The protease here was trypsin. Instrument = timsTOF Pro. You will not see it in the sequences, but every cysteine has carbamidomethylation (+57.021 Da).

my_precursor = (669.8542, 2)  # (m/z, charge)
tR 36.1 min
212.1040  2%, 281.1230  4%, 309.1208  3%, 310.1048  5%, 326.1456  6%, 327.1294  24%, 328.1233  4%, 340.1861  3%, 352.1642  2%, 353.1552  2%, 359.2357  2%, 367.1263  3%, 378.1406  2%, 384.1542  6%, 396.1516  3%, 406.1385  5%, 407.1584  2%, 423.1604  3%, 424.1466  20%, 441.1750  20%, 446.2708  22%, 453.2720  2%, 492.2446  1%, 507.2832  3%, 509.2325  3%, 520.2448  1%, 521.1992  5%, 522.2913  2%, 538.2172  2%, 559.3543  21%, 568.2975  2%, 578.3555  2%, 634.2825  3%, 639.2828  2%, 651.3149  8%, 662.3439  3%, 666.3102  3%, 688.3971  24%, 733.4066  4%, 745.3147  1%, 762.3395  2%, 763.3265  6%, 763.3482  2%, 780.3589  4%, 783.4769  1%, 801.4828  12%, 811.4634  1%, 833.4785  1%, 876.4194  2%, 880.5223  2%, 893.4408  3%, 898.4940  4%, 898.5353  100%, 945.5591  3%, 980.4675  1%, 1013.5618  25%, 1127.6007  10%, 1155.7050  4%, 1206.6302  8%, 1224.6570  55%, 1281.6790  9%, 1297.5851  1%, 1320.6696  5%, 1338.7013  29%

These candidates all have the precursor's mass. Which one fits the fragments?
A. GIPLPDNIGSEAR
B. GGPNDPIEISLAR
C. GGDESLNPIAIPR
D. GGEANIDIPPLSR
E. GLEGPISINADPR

Option B: GGPNDPIEISLAR.

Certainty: 99%
Peak identities: 212.1040 b3; 309.1208 b4-NH3; 326.1456 b4; 327.1294 int. PND; 340.1861 int. PIE; 359.2357 y3; 384.1542 int. GPND; 423.1604 b5-H2O; 424.1466 b5-NH3; 441.1750 b5; 446.2708 y4; 453.2720 int. PIEI; 507.2832 y9²⁺; 521.1992 b6-NH3; 538.2172 b6; 559.3543 y5; 634.2825 b7-NH3; 651.3149 b7; 666.3102 int. PNDPIE; 688.3971 y6; 762.3395 b8-H2O; 763.3265 b8-NH3; 780.3589 b8; 783.4769 y7-H2O; 801.4828 y7; 876.4194 b9-NH3; 880.5223 y8-H2O; 893.4408 b9; 898.5353 y8; 980.4675 b10; 1013.5618 y9; 1127.6007 y10; 1206.6302 y11-H2O; 1224.6570 y11; 1281.6790 y12; 1338.7013 parent